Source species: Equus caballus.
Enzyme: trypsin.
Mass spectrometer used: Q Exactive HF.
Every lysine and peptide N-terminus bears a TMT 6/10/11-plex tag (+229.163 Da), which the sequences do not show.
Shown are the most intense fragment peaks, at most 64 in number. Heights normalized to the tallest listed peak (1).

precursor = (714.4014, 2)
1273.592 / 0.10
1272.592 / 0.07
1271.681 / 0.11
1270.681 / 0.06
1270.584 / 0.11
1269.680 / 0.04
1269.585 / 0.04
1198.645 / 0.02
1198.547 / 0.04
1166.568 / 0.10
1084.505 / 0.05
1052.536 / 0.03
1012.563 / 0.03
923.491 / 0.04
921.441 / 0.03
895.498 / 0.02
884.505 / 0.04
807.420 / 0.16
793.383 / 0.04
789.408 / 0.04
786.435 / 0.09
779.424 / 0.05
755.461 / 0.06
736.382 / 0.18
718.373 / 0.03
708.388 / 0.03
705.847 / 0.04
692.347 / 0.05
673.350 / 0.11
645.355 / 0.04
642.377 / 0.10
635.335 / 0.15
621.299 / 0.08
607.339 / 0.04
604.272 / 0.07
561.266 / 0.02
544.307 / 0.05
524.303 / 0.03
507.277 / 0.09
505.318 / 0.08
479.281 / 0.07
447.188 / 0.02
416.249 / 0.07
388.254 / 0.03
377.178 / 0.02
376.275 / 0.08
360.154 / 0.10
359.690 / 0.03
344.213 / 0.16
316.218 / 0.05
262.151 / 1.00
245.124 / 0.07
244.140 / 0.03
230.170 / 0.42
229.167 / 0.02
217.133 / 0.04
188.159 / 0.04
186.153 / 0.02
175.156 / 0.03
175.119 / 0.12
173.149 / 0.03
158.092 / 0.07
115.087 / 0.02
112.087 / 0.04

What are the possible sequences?
1) WQELHEK 99%

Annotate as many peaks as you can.
ion	m/z
tag ion	230.17
y(1)	376.28
a(1)	388.25
b(1)	416.25
y(2)	505.32
b(2)	544.31
y(3)	642.38
a(3)	645.36
b(3)	673.35
y(4)	755.46
b(4)	786.44
y(5)	884.51
a(5)	895.50
b(5)	923.49
y(6)	1012.56
b(6)	1052.54

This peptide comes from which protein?
Apolipoprotein A-I (APOA1, A0A9L0RR06), residues 142 to 148.

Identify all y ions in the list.
y1, y2, y3, y4, y5 and y6.